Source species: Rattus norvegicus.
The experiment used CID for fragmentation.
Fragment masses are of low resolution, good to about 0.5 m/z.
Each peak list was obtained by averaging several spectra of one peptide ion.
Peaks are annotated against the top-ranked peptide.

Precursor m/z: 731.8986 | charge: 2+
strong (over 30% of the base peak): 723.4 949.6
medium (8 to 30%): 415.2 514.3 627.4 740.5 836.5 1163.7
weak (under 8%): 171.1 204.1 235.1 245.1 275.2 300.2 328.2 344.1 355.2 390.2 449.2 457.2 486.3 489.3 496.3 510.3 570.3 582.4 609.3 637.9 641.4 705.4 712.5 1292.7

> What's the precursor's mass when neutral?
Mass (neutral) 1461.783 Da, computed as (m/z − 1.00728) × 2.

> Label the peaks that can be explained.
204.1: y2 +GK, 275.2: y3 +A, 390.2: y4 +D, 489.3: y5 +V, 723.4: y7 +PH, 836.5: y8 +I, 949.6: y9 +L, 1163.7: y11 +DV, 582.4: y11^2, 1292.7: y12 +E, 171.1: b2 +GL, 300.2: b3 +E, 415.2: b4 +D, 514.3: b5 +V, 627.4: b6 +L, 740.5: b7 +I, 705.4: y7-H2O, 637.9: y12-H2O^2, 496.3: b5-H2O, 486.3: a5, 712.5: a7

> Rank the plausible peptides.
GLEDVLIPHVDAGK
Chance of being right: 0.99
Also possible: n/a

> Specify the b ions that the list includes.
b2, b3, b4, b5, b6 and b7.

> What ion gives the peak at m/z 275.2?
The signal at m/z 275.2 corresponds to y3, namely the last 3 residues (AGK), charge 1+.

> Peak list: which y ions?
y2, y3, y4, y5, y7, y8, y9, y11 and y12.